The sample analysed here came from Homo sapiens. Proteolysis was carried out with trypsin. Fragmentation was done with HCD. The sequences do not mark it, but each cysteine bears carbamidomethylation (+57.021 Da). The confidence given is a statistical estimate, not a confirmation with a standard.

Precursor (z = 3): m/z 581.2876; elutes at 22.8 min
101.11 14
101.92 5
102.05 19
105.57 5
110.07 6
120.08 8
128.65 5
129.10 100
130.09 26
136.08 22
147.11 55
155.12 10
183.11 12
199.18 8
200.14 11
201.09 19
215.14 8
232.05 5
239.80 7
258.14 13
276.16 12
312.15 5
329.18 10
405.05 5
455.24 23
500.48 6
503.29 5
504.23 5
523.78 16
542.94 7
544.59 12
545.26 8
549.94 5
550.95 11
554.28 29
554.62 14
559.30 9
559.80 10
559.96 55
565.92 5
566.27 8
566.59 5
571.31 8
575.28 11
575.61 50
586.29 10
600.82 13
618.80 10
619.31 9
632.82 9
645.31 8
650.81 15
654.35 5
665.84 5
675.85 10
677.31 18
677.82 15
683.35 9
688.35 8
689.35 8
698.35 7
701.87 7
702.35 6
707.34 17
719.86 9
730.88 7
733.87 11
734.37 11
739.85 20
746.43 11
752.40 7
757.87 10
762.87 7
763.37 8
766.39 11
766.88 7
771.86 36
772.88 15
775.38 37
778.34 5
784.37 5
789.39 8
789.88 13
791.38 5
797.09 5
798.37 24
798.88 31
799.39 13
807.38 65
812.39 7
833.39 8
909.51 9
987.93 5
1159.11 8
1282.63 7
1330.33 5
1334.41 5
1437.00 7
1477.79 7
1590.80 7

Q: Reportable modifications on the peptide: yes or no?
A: Yep: oxidation on M6.

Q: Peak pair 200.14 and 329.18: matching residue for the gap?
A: Delta = 129.04; match: glutamate (E) (residue mass 129.04).

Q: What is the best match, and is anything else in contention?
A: KAEIEM[+15.9949]DYSRNLEK
Certainty: high, 99%

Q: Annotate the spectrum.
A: 101.11 [a1+], 102.05 [Imm-E], 129.10 [y1-H2O+], 130.09 [y1-NH3+], 136.08 [Imm-Y], 147.11 [y1+], 183.11 [b2-NH3+], 200.14 [b2+], 201.09 [internal AE], 258.14 [y2-H2O+], 276.16 [y2+], 312.15 [b3-NH3+], 329.18 [b3+], 455.24 [y7++], 503.29 [y4+], 554.28 [b5-NH3+], 559.96 [parent-CH4SO+++], 571.31 [b5+], 575.28 [parent-H2O+++], 575.61 [parent-NH3+++], 650.81 [y10++], 677.31 [b11++], 707.34 [y11++], 762.87 [y12-H2O++], 763.37 [y12-H2O++ M+1], 771.86 [y12++], 775.38 [y13-CH4SO++], 798.37 [b13++], 798.88 [y13-NH3++], 807.38 [y13++]

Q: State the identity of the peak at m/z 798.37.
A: m/z 798.37 is labelled b13++, which refers to the first 13 residues (KAEIEMDYSRNLE), charge 2+.

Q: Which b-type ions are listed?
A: b2, b3, b5, b11 and b13.